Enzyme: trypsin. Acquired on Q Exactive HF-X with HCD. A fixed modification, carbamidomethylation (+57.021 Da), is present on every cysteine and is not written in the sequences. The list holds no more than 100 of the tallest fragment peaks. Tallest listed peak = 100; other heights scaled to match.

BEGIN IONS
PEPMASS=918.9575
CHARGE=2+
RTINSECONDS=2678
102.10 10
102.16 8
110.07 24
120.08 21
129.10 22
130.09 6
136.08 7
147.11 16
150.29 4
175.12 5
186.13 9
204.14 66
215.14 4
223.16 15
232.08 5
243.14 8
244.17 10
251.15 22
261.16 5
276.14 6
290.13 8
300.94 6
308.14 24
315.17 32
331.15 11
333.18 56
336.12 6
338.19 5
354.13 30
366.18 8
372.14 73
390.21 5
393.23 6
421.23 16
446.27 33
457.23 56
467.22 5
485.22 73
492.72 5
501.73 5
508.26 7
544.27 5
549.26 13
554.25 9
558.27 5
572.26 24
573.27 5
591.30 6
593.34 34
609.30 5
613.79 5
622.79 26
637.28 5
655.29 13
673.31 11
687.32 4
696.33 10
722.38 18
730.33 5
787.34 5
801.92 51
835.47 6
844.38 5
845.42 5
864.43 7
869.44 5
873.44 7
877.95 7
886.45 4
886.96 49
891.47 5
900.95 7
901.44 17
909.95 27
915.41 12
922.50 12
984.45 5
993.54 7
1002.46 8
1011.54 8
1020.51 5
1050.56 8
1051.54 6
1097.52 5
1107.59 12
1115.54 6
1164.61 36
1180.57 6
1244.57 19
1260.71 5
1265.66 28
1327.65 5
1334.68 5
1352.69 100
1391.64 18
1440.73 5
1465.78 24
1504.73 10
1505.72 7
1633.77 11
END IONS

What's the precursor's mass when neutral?
1835.900 Da. Working: subtract the proton mass 1.00728 from the m/z, then multiply by 2.

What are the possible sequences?
M(+15.99)SHISTGGGASLEFIEGK
Confidence: confident, 98%

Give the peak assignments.
y14 (1352.69); b4 (485.22); b3 (372.14); y2 (204.14); y3 (333.18); a4 (457.23); y16(2+) (801.92); precursor-CH4SO(2+) (886.96); y12 (1164.61); y5 (593.34); y4 (446.27); y3-H2O (315.17); b3-H2O (354.13); y13 (1265.66); precursor-H2O(2+) (909.95); b13(2+) (622.79); y15 (1465.78); b3-CH4SO (308.14); b5 (572.26); Imm-H (110.07); y1-H2O (129.10); int. HI (251.15); Imm-F (120.08); b13 (1244.57); y6 (722.38); b14 (1391.64); b4-CH4SO (421.23); y1 (147.11); int. HI-CO (223.16); b12-H2O(2+) (549.26); b6-H2O (655.29); y11 (1107.59); y8 (922.50); b10 (915.41); b16 (1633.77); b6 (673.31); b14(2+) (696.33); b15 (1504.73); b5-H2O (554.25); y2-H2O (186.13); y10 (1050.56); int. LE (243.14); b5-CH4SO (508.26); y9 (993.54); y7 (835.47); y1-NH3 (130.09); b12 (1115.54); b13-CH4SO (1180.57); y14-H2O (1334.68); b8 (787.34); b9 (844.38); b11(2+) (501.73); b11-H2O(2+) (492.72); b12-H2O (1097.52); b15-CH4SO (1440.73); b12(2+) (558.27); int. SHI (338.19); b7 (730.33); int. FI (261.16); b13-H2O(2+) (613.79); b4-H2O (467.22); b14-CH4SO (1327.65); int. LEF (390.21); int. LE-CO (215.14); b14-H2O(2+) (687.32)